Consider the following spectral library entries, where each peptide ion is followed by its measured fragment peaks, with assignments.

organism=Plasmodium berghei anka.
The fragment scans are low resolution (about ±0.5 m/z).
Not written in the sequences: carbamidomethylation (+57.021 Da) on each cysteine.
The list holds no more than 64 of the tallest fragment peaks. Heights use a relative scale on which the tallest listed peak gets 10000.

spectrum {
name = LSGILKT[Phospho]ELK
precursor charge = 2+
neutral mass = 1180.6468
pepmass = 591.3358
# MZ Abund annotation
136.08 1247
143.12 790
167.09 933
173.13 6108 a(2)
174.13 767
175.12 917
182.08 268
183.11 320 b(2)-H2O
199.18 362
201.12 3838 b(2)
202.13 565
230.15 397 a(3)
240.13 3811 b(3)-H2O
241.14 309
249.16 875
258.14 2949 b(3)
269.19 363
276.17 2035
277.15 347
284.20 341
314.21 654
315.21 303
326.21 343
343.23 3191 a(4)
344.24 446
353.22 326 b(4)-H2O
371.23 2279 b(4)
372.23 327
405.21 863
491.21 245 y(8) 2+
517.30 246
518.30 247
534.25 1716
535.25 331
582.33 331 p-H2O 2+
680.29 312 y(5)-H2O
694.43 370
697.32 10000
698.32 2473 y(5)
699.32 392 y(5) iso1
703.36 1508
704.36 2031
705.37 280
810.40 8257
811.40 2339 y(6)
812.40 410 y(6) iso1
866.42 1079
867.43 3186
868.43 701
886.37 594
887.37 239
923.48 923
924.49 401
971.46 307
979.51 531
980.51 9478
981.51 3259 y(8)
982.51 502 y(8) iso1
1049.53 456
1050.52 285
1067.53 9009
1068.54 3611 y(9)
1069.54 678 y(9) iso1
1077.52 471
}
Confidence in the match: secure, 98%